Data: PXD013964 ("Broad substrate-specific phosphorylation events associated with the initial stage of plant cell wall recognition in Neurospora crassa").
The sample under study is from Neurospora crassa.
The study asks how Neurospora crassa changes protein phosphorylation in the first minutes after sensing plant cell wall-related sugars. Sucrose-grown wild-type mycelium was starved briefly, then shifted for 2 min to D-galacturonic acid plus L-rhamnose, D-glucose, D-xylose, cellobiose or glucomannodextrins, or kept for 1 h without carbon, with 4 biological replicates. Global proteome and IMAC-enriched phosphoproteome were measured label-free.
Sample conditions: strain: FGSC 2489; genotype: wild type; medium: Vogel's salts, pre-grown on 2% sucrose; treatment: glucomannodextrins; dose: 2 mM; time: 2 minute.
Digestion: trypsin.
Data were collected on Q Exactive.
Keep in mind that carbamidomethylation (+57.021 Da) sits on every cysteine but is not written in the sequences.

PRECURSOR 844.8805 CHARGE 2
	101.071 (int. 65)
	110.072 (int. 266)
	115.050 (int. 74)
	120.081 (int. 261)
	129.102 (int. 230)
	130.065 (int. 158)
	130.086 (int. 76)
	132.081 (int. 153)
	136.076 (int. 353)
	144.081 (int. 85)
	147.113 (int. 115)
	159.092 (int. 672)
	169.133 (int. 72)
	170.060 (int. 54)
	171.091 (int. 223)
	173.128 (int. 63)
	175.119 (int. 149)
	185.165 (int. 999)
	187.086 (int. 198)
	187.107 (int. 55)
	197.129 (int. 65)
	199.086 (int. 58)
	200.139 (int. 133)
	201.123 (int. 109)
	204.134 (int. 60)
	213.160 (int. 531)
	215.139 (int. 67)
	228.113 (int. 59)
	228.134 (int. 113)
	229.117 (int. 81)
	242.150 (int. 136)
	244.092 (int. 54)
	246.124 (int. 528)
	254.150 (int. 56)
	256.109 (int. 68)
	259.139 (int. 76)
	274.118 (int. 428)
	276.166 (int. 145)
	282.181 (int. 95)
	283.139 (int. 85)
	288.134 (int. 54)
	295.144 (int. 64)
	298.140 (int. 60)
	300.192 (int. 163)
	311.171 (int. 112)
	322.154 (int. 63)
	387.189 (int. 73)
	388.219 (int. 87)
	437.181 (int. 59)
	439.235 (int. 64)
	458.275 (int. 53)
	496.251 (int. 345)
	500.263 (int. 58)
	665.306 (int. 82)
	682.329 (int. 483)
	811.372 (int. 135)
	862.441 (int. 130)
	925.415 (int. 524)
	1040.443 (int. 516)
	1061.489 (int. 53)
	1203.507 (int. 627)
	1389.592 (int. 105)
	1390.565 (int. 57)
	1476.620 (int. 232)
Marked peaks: a2 at 185.165, Imm-W at 159.092, y9 at 1203.507, b2 at 213.160, internal-SW-28 at 246.124, y7 at 925.415, y8 at 1040.443, y5 at 682.329, internal-SW at 274.118, Imm-Y at 136.076, y4 at 496.251, y11 at 1476.620, b3 at 300.192, y2 at 276.166, y6 at 811.372, y10 at 1389.592, b3-18 at 282.181, y5-17 at 665.306, y2-17 at 259.139, internal-SW-18 at 256.109, y3 at 439.235, internal-SWY at 437.181, internal-VS at 187.107, internal-NE at 244.092
Best candidate: LVSWYDNEWGYSR(+14.02) 0.35 or another sequence or form 0.65
Neutral mass: 1687.746 Da